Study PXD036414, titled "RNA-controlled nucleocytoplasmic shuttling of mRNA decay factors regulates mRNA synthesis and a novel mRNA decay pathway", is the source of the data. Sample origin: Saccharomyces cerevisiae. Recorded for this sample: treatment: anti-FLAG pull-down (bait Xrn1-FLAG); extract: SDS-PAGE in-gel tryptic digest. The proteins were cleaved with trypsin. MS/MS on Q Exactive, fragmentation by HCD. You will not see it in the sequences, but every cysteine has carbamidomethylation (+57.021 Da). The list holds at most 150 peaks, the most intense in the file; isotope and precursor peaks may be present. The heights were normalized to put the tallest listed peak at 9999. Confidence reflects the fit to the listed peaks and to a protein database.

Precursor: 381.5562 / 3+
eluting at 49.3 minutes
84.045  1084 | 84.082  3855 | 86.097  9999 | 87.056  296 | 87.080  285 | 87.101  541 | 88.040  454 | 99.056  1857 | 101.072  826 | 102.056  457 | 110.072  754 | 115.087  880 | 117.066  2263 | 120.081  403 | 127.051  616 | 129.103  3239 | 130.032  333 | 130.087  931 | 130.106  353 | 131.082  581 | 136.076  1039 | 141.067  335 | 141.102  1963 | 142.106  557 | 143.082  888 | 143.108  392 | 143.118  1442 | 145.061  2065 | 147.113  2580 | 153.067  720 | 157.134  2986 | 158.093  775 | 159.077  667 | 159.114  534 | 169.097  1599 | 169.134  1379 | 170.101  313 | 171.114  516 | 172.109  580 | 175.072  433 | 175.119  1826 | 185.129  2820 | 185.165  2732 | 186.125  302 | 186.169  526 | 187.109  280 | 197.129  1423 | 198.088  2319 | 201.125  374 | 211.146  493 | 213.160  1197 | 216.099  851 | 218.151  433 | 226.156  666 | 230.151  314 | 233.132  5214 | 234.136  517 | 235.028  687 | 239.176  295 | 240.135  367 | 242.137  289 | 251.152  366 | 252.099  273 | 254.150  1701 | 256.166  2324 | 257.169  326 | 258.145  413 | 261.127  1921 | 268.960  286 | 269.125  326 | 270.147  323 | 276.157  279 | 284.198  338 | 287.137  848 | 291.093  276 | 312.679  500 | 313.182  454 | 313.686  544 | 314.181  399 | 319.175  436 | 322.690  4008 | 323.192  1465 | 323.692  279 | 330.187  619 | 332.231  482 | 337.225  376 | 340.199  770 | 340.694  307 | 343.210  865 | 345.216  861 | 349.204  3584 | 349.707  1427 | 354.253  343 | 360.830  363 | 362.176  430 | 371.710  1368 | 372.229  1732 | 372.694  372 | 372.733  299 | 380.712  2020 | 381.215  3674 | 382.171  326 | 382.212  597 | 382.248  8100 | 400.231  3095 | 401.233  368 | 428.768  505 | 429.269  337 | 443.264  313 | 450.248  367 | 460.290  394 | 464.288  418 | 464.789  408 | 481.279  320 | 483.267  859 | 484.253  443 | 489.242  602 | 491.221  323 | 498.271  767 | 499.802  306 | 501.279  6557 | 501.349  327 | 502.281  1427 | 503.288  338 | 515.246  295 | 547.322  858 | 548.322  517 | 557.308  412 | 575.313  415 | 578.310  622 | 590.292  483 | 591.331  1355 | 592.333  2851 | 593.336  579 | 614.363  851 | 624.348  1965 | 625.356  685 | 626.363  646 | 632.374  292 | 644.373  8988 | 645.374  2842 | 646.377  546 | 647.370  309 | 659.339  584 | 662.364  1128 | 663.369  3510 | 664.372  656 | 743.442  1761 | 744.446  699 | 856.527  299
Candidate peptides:
1. GSAAIVPSQGKK, firm, 99%
Modifications: none; Precursor mass error: +1.1 ppm; Matched intensity: 37%; Bonds covered: 9 of 11; Protein: Nucleolar protein 13 (NOP13, P53883); Taxon: Saccharomyces cerevisiae
Identified fragments: 86.10 is imm(L/I), 644.37 is y6, 322.69 is y6++, 84.08 is imm(K-NH3), 129.10 is y1-H2O, 645.37 is y6 iso1, 147.11 is y1, 256.17 is internal-AAI, 198.09 is b3-H2O, 117.07 is a2, 145.06 is b2, 743.44 is y7, 372.23 is y7++, 323.19 is y6++ iso1, 84.05 is imm(Q-NH3), 130.09 is y1-NH3, 547.32 is y5, 216.10 is b3, 287.14 is b4, 101.07 is imm(Q), 498.27 is internal-PSQGK, 744.45 is y7 iso1, 127.05 is b2-H2O, 646.38 is y6 iso2, 313.69 is y6-H2O++, 87.10 is imm(L/I) iso1, 548.32 is y5 iso1, 428.77 is y8++, 332.23 is y3, 464.29 is y9++, 464.79 is y9++ iso1, 314.18 is y6-NH3++, 460.29 is y4, 130.11 is y1-H2O iso1, 284.20 is internal-AIV, 429.27 is y8++ iso1, 257.17 is internal-AAI iso1, 269.13 is b4-H2O, 481.28 is b6-H2O, 443.26 is y4-NH3, 499.80 is y10++, 372.73 is y7++ iso1, 856.53 is y8, 323.69 is y6++ iso2